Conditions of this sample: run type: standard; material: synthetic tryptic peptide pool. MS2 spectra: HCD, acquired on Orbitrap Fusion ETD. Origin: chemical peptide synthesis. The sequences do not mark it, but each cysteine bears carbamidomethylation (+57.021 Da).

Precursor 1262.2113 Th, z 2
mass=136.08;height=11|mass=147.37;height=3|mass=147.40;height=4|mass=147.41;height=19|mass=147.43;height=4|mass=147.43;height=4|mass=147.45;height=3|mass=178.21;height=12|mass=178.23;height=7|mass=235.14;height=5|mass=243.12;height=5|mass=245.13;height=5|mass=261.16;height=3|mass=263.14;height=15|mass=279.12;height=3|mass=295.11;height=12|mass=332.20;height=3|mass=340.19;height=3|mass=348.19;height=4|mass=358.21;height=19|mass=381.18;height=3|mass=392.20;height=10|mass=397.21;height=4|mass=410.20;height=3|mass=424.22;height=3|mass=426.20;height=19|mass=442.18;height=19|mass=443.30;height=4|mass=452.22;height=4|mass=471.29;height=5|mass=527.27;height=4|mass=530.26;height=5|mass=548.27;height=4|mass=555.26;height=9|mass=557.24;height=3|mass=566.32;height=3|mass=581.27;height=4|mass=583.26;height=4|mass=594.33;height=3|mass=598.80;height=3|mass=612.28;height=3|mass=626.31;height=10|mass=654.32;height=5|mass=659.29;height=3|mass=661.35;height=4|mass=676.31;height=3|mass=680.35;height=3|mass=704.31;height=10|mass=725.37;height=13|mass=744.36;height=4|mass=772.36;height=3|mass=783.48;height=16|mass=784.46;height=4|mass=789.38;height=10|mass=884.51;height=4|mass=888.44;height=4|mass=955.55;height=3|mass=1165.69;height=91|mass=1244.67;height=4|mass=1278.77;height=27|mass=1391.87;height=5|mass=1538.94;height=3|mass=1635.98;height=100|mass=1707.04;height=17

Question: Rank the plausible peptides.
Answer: YVYMFLAPFLLPIATPLVAVER - firm

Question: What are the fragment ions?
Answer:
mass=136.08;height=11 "immonium Y"|mass=147.37;height=3 "?"|mass=147.40;height=4 "?"|mass=147.41;height=19 "?"|mass=147.43;height=4 "?"|mass=147.43;height=4 "?"|mass=147.45;height=3 "?"|mass=178.21;height=12 "?"|mass=178.23;height=7 "?"|mass=235.14;height=5 "a2+"|mass=243.12;height=5 "?"|mass=245.13;height=5 "b2-H2O+"|mass=261.16;height=3 "internal FL"|mass=263.14;height=15 "b2+"|mass=279.12;height=3 "internal MF"|mass=295.11;height=12 "internal YM"|mass=332.20;height=3 "internal FLA"|mass=340.19;height=3 "?"|mass=348.19;height=4 "?"|mass=358.21;height=19 "internal PFL"|mass=381.18;height=3 "?"|mass=392.20;height=10 "internal MFL"|mass=397.21;height=4 "?"|mass=410.20;height=3 "?"|mass=424.22;height=3 "?"|mass=426.20;height=19 "b3+"|mass=442.18;height=19 "internal YMF"|mass=443.30;height=4 "?"|mass=452.22;height=4 "?"|mass=471.29;height=5 "internal PFLL"|mass=527.27;height=4 "?"|mass=530.26;height=5 "?"|mass=548.27;height=4 "?"|mass=555.26;height=9 "internal YMFL"|mass=557.24;height=3 "b4+"|mass=566.32;height=3 "?"|mass=581.27;height=4 "?"|mass=583.26;height=4 "?"|mass=594.33;height=3 "?"|mass=598.80;height=3 "?"|mass=612.28;height=3 "?"|mass=626.31;height=10 "?"|mass=654.32;height=5 "?"|mass=659.29;height=3 "?"|mass=661.35;height=4 "?"|mass=676.31;height=3 "a5+"|mass=680.35;height=3 "?"|mass=704.31;height=10 "b5+"|mass=725.37;height=13 "?"|mass=744.36;height=4 "?"|mass=772.36;height=3 "?"|mass=783.48;height=16 "y7+"|mass=784.46;height=4 "?"|mass=789.38;height=10 "?"|mass=884.51;height=4 "y8+"|mass=888.44;height=4 "b7+"|mass=955.55;height=3 "y9+"|mass=1165.69;height=91 "y11+"|mass=1244.67;height=4 "?"|mass=1278.77;height=27 "y12+"|mass=1391.87;height=5 "y13+"|mass=1538.94;height=3 "y14+"|mass=1635.98;height=100 "y15+"|mass=1707.04;height=17 "y16+"

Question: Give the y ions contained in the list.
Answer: y7, y8, y9, y11, y12, y13, y14, y15 and y16.

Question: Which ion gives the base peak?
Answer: The ion at m/z 1635.98 is y15+, corresponding to the last 15 residues (PFLLPIATPLVAVER), charge 1+.